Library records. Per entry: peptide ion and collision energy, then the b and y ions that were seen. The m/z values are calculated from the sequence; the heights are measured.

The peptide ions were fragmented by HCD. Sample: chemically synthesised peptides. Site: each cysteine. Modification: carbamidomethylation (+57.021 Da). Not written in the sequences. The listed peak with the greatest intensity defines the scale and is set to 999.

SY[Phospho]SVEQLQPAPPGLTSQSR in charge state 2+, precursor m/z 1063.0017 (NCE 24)
175.119	20	y(1)
262.151	20	y(2)
390.210	10	y(3)
418.101	20	b(3)
477.242	40	y(4)
517.169	40	b(4)
578.289	60	y(5)
646.212	60	b(5)
691.373	10	y(6)
740.399	10	y(14)++
774.271	80	b(6)
804.921	10	y(15)++
845.448	50	y(8)
887.355	190	b(7)
897.971	30	y(17)++
942.500	769	y(9)
1013.537	40	y(10)
1015.413	380	b(8)
1110.590	999	y(11)
1112.466	10	b(9)
1183.503	280	b(10)
1238.649	220	y(12)
1280.556	20	b(11)
1351.733	70	y(13)
1479.791	40	y(14)
1547.714	10	b(14)
1608.834	20	y(15)

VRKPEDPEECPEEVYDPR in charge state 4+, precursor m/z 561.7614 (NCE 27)
175.119	20	y(1)
256.177	20	b(2)
272.172	999	y(2)
275.635	50	y(4)++
325.169	30	y(5)++
363.201	30	b(6)++
387.199	40	y(3)
414.192	30	b(10)+++
476.248	60	b(8)++
489.558	30	b(12)+++
502.738	40	y(8)++
532.572	20	b(13)+++
540.770	210	b(9)++
550.262	280	y(4)
620.785	929	b(10)++
649.330	200	y(5)
669.311	20	b(11)++
725.394	80	b(6)
733.833	270	b(12)++
778.373	220	y(6)
798.354	360	b(13)++
847.888	60	b(14)++
907.416	20	y(7)
951.489	10	b(8)
1004.468	20	y(8)
1080.532	20	b(9)
1240.563	20	b(10)

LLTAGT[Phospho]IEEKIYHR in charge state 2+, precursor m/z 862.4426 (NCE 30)
175.119	579	y(1)
227.175	410	b(2)
312.178	200	y(2)
328.223	190	b(3)
456.282	150	b(5)
475.241	519	y(3)
588.325	290	y(4)
698.835	250	y(11)++
716.420	330	y(5)
749.359	729	y(12)++
805.901	200	y(13)++
845.463	490	y(6)
974.505	999	y(7)
1087.589	430	y(8)
1325.625	220	y(10)

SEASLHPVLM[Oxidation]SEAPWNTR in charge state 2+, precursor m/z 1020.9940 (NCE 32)
175.119	27	y(1)
217.082	27	b(2)
375.151	122	b(4)
488.235	40	b(5)
625.294	864	b(6)
673.342	203	y(5)
708.851	135	y(12)++
744.379	257	y(6)
777.380	283	y(13)++
821.415	122	b(8)
873.421	54	y(7)
877.438	40	y(15)++
912.957	40	y(16)++
934.499	108	b(9)
960.453	149	y(8)
1107.489	108	y(9)
1220.573	122	y(10)
1368.646	40	b(13)
1416.694	999	y(12)
1553.753	108	y(13)

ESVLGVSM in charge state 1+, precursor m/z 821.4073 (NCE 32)
150.058	123	y(1)
217.082	338	b(2)
237.090	815	y(2)
316.150	999	b(3)
336.159	92	y(3)
486.256	553	b(5)
506.264	246	y(5)
585.324	154	b(6)